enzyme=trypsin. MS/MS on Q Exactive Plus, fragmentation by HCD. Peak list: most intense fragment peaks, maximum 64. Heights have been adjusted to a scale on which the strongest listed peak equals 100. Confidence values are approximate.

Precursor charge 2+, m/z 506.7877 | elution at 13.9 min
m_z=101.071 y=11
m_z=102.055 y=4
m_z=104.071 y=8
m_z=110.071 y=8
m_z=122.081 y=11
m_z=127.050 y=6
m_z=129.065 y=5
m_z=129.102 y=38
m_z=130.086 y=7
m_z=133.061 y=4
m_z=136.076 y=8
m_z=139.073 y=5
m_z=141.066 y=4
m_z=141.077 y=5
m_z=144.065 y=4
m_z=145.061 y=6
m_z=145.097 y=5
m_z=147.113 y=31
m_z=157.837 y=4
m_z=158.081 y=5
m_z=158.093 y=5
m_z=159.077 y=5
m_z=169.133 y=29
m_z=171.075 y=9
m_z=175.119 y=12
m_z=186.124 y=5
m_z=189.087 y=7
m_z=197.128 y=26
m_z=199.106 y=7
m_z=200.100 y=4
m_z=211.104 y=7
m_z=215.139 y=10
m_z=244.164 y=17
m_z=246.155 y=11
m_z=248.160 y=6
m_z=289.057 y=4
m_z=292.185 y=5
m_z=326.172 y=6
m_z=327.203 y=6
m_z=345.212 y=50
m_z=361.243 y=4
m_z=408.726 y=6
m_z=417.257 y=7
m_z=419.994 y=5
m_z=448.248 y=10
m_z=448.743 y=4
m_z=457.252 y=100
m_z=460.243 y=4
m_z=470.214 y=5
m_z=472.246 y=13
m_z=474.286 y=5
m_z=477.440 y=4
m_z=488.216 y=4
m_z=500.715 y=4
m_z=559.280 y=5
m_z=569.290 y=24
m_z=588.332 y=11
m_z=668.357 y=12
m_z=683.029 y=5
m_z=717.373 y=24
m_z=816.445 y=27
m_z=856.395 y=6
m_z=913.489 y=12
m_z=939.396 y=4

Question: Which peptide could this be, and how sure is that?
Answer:
1) VPVEKDPTK (0.99)

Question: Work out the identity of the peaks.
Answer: 102.055 imm. E, 129.102 y1-H2O, 130.086 y1-NH3, 147.113 y1, 169.133 a2, 197.128 b2, 199.106 int. PT, 248.160 y2, 326.172 b6-NH3(2+), 327.203 y3-H2O, 345.212 y3, 408.726 y7(2+), 448.248 y8-H2O(2+), 448.743 y8-NH3(2+), 457.252 y8(2+), 460.243 y4, 569.290 int. PVEKD, 588.332 y5, 668.357 b6, 717.373 y6, 816.445 y7, 913.489 y8

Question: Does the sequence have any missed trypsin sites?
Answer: 1; cleavage was missed after K5.

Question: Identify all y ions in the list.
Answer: y1, y2, y3, y4, y5, y6, y7 and y8.